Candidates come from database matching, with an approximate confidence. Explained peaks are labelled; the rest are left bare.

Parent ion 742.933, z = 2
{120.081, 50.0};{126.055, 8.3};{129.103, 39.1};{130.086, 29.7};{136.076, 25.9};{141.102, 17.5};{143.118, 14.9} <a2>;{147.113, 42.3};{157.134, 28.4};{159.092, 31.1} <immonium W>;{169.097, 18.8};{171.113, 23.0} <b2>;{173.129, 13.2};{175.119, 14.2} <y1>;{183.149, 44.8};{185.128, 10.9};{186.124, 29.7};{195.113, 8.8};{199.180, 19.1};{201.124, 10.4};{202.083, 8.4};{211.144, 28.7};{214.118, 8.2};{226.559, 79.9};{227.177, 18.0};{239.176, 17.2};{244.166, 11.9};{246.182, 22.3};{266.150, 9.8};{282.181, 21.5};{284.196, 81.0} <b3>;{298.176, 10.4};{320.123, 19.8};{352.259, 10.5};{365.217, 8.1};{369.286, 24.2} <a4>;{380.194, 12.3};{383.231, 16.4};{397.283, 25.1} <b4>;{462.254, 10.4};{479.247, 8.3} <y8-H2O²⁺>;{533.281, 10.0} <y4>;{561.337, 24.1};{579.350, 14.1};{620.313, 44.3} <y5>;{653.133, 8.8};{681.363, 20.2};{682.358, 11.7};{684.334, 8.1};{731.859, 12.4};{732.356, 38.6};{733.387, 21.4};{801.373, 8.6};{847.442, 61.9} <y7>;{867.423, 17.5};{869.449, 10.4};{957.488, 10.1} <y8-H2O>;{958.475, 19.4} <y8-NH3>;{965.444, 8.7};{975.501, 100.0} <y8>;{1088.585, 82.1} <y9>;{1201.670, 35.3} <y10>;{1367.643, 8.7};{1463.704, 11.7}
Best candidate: IGILLQNISATWR
Chance of being right: 99%
Not ruled out: none close
Bond coverage: 8 of 12 | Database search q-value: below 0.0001 | Protein match: Probable membrane transporter protein (Ferpe_0876, H9UBU7) | Taxon: Fervidobacterium pennivorans | Precursor neutral mass: 1483.851 Da

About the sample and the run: In terms of species, the sample is from Fervidobacterium pennivorans DSM 9078. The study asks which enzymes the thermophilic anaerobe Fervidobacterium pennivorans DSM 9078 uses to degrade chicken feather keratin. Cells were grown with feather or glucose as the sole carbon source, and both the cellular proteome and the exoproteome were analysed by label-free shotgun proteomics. The protease here was trypsin. Measured on Orbitrap Exploris 480.